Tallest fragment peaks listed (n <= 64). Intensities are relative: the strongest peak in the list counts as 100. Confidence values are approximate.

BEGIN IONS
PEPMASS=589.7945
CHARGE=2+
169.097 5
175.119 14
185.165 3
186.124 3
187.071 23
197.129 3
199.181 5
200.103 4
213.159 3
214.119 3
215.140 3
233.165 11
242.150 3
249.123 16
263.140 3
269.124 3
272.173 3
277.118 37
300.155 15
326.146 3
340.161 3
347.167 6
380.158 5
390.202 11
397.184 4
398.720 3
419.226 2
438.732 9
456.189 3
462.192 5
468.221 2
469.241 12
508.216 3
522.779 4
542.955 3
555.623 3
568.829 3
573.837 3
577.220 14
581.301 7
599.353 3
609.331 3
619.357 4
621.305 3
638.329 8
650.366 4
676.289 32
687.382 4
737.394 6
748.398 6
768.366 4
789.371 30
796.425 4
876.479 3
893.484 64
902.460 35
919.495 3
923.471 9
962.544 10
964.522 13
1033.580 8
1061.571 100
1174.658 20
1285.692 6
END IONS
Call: FEILVDDGDR
Confidence in the match: 0.90
Other candidates: none in contention
Modified residues: none
Precursor mass error: +11.0 ppm
Backbone bonds with an ion: 7 of 9
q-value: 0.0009
Peak assignments: 175.12 is y1, 249.12 is a2, 277.12 is b2, 347.17 is y3, 390.20 is b3, 462.19 is y4, 577.22 is y5, 676.29 is y6, 789.37 is y7, 902.46 is y8

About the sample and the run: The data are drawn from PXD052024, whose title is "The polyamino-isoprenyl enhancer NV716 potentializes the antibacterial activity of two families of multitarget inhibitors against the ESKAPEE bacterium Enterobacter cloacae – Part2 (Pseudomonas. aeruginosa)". The sample was taken from Pseudomonas aeruginosa BWHPSA046. Experimental condition: strain: PAO1; material: total cell lysate; extract: streptavidin enrichment of desthiobiotin-clicked proteins. The peptides come from proteins digested with trypsin. Note that the instrument was Q Exactive Plus. The software merged each recognised isotope cluster into one peak at charge 1.